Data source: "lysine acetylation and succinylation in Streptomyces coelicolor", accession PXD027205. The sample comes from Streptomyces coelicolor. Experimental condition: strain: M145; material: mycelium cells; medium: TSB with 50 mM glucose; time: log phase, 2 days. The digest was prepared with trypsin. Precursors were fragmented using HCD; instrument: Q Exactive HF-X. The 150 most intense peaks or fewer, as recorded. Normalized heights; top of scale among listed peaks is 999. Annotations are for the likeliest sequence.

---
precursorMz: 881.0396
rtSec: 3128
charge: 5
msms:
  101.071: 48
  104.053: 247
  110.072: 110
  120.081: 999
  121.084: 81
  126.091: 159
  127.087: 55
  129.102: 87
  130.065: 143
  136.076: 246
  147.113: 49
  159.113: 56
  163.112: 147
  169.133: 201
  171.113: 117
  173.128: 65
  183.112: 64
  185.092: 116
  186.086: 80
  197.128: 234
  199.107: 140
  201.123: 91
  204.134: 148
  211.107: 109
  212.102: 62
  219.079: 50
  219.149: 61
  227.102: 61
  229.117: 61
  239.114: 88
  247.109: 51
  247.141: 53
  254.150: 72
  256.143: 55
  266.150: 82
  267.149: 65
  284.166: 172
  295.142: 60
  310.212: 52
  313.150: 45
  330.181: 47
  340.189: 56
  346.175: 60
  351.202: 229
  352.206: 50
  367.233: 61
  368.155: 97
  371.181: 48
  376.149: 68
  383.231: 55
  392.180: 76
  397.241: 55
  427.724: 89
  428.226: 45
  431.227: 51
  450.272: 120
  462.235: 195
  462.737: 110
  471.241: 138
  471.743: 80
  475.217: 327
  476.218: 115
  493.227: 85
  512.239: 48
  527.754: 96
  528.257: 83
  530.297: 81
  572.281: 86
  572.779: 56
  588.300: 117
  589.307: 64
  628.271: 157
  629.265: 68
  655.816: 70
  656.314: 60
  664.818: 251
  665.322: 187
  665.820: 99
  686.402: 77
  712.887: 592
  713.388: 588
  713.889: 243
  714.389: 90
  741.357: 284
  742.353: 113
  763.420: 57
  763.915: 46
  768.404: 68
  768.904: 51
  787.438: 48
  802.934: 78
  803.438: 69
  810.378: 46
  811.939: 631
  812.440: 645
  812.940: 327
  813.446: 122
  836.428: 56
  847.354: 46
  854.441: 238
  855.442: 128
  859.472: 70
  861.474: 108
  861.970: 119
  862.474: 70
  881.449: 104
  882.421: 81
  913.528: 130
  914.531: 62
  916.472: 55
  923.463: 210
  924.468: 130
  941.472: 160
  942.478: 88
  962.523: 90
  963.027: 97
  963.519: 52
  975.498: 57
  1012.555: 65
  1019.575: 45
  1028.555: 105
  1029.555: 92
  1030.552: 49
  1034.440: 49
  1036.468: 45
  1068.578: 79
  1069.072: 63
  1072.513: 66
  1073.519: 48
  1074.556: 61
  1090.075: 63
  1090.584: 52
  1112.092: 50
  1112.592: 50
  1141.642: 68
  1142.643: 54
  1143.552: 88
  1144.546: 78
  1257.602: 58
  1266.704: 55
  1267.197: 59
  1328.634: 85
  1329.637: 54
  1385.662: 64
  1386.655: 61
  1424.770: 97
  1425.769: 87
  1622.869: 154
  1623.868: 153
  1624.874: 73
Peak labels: imm Q 101.07, imm M 104.05, imm H 110.07, imm F 120.08, imm F isotope 121.08, imm K(ac)-NH3 126.09, y1-H2O 129.10, imm Y 136.08, y1 147.11, int VP-CO 169.13, int PT-CO 171.11, int LS-CO 173.13, int LS-H2O 183.11, int AN 186.09, int VP 197.13, int PT 199.11, int LS 201.12, y2 204.13, int PN 212.10, int SM 219.08, int EP 227.10, int LD 229.12, b2 239.11, int FF-CO 267.15, int FF 295.14, int PNT 313.15, y3 351.20, y3 isotope 352.21, b3 368.16, b6++ 371.18, b7++ 427.72, b7++ isotope 428.23, y4 450.27, b8-H2O++ 462.24, b8-H2O++ isotope 462.74, b8++ 471.24, b8++ isotope 471.74, b9-H2O++ 527.75, b9-H2O++ isotope 528.26, b10++ 572.28, b10++ isotope 572.78, b5 628.27, b12-H2O++ 655.82, b12-H2O++ isotope 656.31, b12++ 664.82, b12++ isotope 665.32, b12++ 2nd isotope 665.82, y6 686.40, y12++ 712.89, y12++ isotope 713.39, y12++ 2nd isotope 713.89, y12++ 3rd isotope 714.39, b6 741.36, y13++ 763.42, y13++ isotope 763.92, y14-H2O++ 802.93, y14-H2O++ isotope 803.44, y14++ 811.94, y14++ isotope 812.44, y14++ 2nd isotope 812.94, y14++ 3rd isotope 813.45, b7-H2O 836.43, b7 854.44, b7 isotope 855.44, y15++ 861.47, y15++ isotope 861.97, y15++ 2nd isotope 862.47, y8 913.53, y8 isotope 914.53, b8-H2O 923.46, b8-H2O isotope 924.47, b8 941.47, b8 isotope 942.48, y17++ 962.52, y17++ isotope 963.03, y9 1028.56, y9 isotope 1029.56, y9 2nd isotope 1030.55, b9 1072.51, b9 isotope 1073.52, y10 1141.64, y10 isotope 1142.64, b10 1143.55, b10 isotope 1144.55, b11 1257.60, b12 1328.63, b12 isotope 1329.64, b13 1385.66, b13 isotope 1386.66, y12 1424.77, y12 isotope 1425.77, y14 1622.87, y14 isotope 1623.87, y14 2nd isotope 1624.87
Ranking:
  HTEPYLLSMANAGPNTN[+0.9840]GSQFFVTTVPTPWLDGK[+42.0106]HVVFGK: 70%
  HTEPYLLSMANAGPN[+0.9840]TNGSQFFVTTVPTPWLDGK[+42.0106]HVVFGK: 15%
Source protein: Peptidyl-prolyl cis-trans isomerase (cypH, Q93J09)
Residues: 92-131
Precursor neutral mass: 4400.162 Da